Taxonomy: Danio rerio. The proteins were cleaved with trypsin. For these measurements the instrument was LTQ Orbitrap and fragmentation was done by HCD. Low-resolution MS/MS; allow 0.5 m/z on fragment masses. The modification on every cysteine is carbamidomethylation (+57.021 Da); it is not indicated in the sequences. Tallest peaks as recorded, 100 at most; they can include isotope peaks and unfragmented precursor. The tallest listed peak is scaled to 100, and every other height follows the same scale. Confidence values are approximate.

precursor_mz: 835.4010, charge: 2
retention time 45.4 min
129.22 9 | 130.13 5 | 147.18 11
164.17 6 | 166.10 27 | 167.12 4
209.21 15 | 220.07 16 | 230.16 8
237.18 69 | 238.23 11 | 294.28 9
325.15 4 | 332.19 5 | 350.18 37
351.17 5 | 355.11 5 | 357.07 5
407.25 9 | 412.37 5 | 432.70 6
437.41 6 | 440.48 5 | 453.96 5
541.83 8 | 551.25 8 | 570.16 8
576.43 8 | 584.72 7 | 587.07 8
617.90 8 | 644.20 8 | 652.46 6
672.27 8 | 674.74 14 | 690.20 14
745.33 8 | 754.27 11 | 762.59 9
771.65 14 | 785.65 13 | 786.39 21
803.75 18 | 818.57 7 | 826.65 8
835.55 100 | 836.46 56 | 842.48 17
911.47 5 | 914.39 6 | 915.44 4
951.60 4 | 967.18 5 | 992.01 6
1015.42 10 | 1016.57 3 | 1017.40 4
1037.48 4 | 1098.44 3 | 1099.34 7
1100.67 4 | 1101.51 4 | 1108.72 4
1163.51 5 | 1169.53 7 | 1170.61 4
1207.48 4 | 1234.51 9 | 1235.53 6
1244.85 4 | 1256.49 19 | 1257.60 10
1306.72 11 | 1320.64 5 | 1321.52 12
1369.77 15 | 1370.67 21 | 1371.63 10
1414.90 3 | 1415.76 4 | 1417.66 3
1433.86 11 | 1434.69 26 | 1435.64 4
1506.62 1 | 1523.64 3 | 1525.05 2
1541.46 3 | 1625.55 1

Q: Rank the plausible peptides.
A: VHLSAM(ox)TENTYLM(ox)K
Posterior probability: 0.99

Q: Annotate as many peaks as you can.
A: y1 = 147.18 | y2 = 294.28 | y3 = 407.25 | y4 = 570.16 | y7 = 914.39 | y8 = 1015.42 | y11 = 1320.64 | y12 = 1433.86 | b2 = 237.18 | b3 = 350.18 | b4 = 437.41 | b10 = 1100.67 | b13 = 1523.64 | b13++ = 762.59 | y1-H2O = 129.22 | y12-H2O = 1415.76 | b3-H2O = 332.19 | b13-NH3 = 1506.62 | a2 = 209.21 | p-H2O++ = 826.65 | b3 M+1 = 351.17 | y7 M+1 = 915.44 | y8 M+1 = 1016.57

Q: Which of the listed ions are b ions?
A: b2, b3, b4, b10 and b13.

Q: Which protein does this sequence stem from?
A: Vitellogenin 5 precursor (vtg5, A0A8M1N6R0), residues 58 to 71.